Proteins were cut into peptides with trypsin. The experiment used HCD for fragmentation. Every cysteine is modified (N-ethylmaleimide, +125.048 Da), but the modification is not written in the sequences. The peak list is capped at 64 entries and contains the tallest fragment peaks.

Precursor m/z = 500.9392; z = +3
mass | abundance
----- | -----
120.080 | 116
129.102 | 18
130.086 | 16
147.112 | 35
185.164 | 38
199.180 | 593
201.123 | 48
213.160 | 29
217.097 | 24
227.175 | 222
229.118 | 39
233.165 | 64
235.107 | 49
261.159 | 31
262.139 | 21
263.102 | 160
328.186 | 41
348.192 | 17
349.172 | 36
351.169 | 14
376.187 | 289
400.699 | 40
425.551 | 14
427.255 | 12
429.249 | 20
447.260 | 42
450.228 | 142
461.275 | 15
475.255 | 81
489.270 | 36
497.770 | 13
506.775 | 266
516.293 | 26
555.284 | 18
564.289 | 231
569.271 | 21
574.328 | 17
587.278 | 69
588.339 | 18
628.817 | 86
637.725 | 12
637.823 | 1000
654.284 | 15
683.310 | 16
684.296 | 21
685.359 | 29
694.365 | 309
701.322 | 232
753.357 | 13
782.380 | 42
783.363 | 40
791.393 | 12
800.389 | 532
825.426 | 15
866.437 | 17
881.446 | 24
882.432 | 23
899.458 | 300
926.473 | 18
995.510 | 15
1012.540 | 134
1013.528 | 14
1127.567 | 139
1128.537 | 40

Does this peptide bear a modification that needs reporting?
None to report.

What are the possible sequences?
ILFDLVVNHTSDK (prob. 0.99)

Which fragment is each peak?
637.823 [y11++]; 199.180 [a2]; 800.389 [y7]; 694.365 [y12++]; 899.458 [y8]; 376.187 [LFD internal]; 506.775 [y9++]; 701.322 [y6]; 564.289 [y10++]; 227.175 [b2]; 263.102 [FD internal]; 1127.567 [y10]; 1012.540 [y9]; 120.080 [immonium F]; 628.817 [y11-H2O++]; 475.255 [FDLV internal]; 587.278 [y5]; 233.165 [LF-CO internal]; 235.107 [FD-CO internal]; 201.123 [DL-CO internal]; 782.380 [y7-H2O]; 328.186 [DLV internal]; 400.699 [y7++]; 783.363 [y7-NH3]; 229.118 [DL internal]; 185.164 [LV-CO internal]; 489.270 [b4]; 349.172 [y3]; 147.112 [y1]; 261.159 [LF internal]; 213.160 [LV internal]; 685.359 [y12-H2O++]; 881.446 [y8-H2O]; 882.432 [y8-NH3]; 684.296 [y6-NH3]; 569.271 [y5-H2O]; 262.139 [y2]; 555.284 [y10-H2O++]; 129.102 [y1-H2O]; 683.310 [y6-H2O]; 130.086 [y1-NH3]; 995.510 [y9-NH3]; 461.275 [a4]; 425.551 [y11+++]; 497.770 [y9-H2O++]; 427.255 [DLVV internal]